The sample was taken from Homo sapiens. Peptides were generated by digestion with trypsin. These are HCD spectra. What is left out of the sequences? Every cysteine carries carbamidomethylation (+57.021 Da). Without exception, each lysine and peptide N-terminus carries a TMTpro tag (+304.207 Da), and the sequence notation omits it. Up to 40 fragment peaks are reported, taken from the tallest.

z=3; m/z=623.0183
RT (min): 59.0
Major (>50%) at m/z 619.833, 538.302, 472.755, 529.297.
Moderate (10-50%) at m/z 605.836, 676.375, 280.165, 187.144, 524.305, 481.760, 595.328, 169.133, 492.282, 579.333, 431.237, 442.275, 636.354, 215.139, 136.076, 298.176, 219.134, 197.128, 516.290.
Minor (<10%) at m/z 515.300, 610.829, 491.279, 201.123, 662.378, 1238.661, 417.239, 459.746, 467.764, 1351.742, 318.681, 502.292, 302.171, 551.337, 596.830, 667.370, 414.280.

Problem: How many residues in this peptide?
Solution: Peptide length = 14 residues.

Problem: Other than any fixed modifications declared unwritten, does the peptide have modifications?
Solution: No modification to report.

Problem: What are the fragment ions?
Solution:
219.13  y2 +LS
442.28  b1 +H
579.33  b2 +H
636.35  b3 +G
318.68  b3++
431.24  b5++ +PQ
481.76  b6++ +T
538.30  b7++ +L
1238.66  b8 +Y
619.83  b8++
1351.74  b9 +L
676.38  b9++
201.12  y2-H2O
302.17  y3-H2O
472.76  b6-H2O++
529.30  b7-H2O++
610.83  b8-H2O++
667.37  b9-H2O++
414.28  a1
551.34  a2
169.13  internal-PV-CO
187.14  internal-TL-CO
197.13  internal-PV
215.14  internal-TL
280.17  internal-PVT-H2O
298.18  internal-PVT
136.08  imm. Y

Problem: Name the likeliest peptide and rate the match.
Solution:
1) HHGPQTLYLPVTLS | near certain